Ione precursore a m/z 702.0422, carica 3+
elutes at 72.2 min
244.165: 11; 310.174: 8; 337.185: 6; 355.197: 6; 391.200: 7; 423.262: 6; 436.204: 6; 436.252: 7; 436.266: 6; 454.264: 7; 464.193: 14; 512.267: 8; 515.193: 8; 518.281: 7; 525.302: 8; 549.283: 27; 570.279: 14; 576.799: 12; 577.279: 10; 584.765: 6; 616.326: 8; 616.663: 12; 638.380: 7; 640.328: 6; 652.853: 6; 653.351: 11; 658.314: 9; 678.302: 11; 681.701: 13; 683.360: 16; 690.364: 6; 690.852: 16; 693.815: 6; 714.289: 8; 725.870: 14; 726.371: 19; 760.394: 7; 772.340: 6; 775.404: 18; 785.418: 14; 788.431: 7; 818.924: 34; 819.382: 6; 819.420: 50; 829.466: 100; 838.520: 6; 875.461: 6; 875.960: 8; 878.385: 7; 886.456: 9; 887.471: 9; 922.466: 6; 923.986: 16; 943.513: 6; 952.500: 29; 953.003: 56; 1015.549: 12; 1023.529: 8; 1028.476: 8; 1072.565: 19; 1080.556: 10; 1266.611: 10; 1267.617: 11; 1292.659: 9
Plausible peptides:
1) TVGPISVAIDAGHTSFQLYK - secure
Calculated monoisotopic mass: 2103.1001 Da
Error: +2.2 ppm
Measured neutral mass: 2103.105 Da
Specificity: one end was not made by the enzyme
Residues whose order the peaks leave open: T1-V2, A8-I9, D10-A11, S15-Q17, Y19-K20
Assigned peaks:
310.17	y2+
337.19	b4-H2O+
355.20	b4+
423.26	y3+
512.27	y8++
616.33	y17+++
616.66	y17+++ 13C
725.87	y13++
726.37	y13++ 13C
775.40	y14++
785.42	y6+
818.92	y15++
819.42	y15++ 13C
875.46	y16++
875.96	y16++ 13C
886.46	y7+
923.99	y17++
952.50	y18++
953.00	y18++ 13C
1023.53	y8+
1080.56	y9+
1266.61	y11+
1267.62	y11+ 13C

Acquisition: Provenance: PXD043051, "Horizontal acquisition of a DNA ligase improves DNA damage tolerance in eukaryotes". Origin (species): Adineta vaga. Sample details: material: whole animal soluble protein extract. Peptides were produced with trypsin as the protease. Source instrument: timsTOF Pro.